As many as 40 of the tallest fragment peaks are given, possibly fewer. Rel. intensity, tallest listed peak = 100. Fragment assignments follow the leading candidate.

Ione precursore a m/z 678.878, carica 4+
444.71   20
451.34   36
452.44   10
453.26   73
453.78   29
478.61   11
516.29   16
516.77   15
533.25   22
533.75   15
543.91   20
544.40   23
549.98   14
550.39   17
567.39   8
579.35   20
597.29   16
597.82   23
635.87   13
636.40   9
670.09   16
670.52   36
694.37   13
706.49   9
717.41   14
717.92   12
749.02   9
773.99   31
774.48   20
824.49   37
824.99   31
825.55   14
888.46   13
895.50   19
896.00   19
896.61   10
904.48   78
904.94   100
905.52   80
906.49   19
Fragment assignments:
451.34  y1+
452.44  y1+ isotope
453.26  y5++
579.35  y2+
635.87  b5++
694.37  y3+
717.41  b6++
773.99  b7++
824.49  b8++
888.46  y5-NH3+
904.94  b9++
905.52  y5+
906.49  y5+ isotope
First choice: (tmtpro)-K(tmtpro)YEIQYLTC(cam)PNDQK(tmtpro) - 99%
Elemental formula: C103[13C]21H197N23[15N]6O35S
Bonds covered: 8 of 13
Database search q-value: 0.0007
From protein: Beta-defensin (DEFB116, F7CK84)
Species: Macaca mulatta
Observed mass: 2711.483 Da
Order taken from the database: K1-Q5, P10-N11

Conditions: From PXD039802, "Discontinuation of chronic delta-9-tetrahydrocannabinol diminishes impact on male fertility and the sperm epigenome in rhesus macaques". The sample was prepared from Macaca mulatta. Enzyme used for proteolysis: trypsin. Measurements were performed with Orbitrap Fusion as the instrument. Low-resolution MS/MS; allow 0.5 m/z on fragment masses.